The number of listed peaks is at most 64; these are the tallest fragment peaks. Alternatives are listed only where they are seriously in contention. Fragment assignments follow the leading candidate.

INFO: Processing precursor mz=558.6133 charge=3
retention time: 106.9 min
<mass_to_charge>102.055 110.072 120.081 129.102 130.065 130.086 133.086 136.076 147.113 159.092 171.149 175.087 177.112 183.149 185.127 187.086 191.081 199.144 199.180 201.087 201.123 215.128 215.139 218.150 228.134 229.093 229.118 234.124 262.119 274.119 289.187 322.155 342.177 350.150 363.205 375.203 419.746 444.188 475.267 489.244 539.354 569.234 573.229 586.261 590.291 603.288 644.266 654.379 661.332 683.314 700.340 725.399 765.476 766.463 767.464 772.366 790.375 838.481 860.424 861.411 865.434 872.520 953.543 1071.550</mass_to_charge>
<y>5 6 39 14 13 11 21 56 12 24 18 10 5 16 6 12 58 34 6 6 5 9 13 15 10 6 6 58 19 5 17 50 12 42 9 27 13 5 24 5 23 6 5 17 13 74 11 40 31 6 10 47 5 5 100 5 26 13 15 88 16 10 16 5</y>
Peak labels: 147.113 y1, 218.150 y2, 289.187 y3, 475.267 y4, 590.291 y5, 661.332 y6, 790.375 y7, 861.411 y8, 1071.550 y10, 262.119 b2, 375.203 b3, 489.244 b4, 603.288 b5, 700.340 b6, 129.102 y1-H2O, 130.086 y1-NH3, 201.123 y2-NH3, 772.366 y7-H2O, 586.261 b5-NH3, 683.314 b6-NH3, 234.124 a2, 185.127 int(LA), 201.087 int(AQ[Deamidated]), 228.134 int(IN), 229.093 int(NN), 342.177 int(INN), 444.188 int(ADWA), 120.081 immonium F, 159.092 immonium W
Best match: NFINNPLAQ[Deamidated]ADWAAK
Assignment confidence: 0.99
Modified residues: deamidation on Q9
Calculated monoisotopic mass: 1672.8209 Da
Error: -1.7 ppm
Intensity explained: 45%
Protein's organism: Homo sapiens

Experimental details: Sampled organism(s): Homo sapiens. The sample: strain: Kit225; material: T-cells; silac mix: unstimulated (light), IL-2 5 min (medium), IL-15 5 min (heavy); method: triple SILAC, Q Exactive; extract: phosphotyrosine immunoprecipitation. Protein digestion was performed with trypsin. Peptides were fragmented with HCD.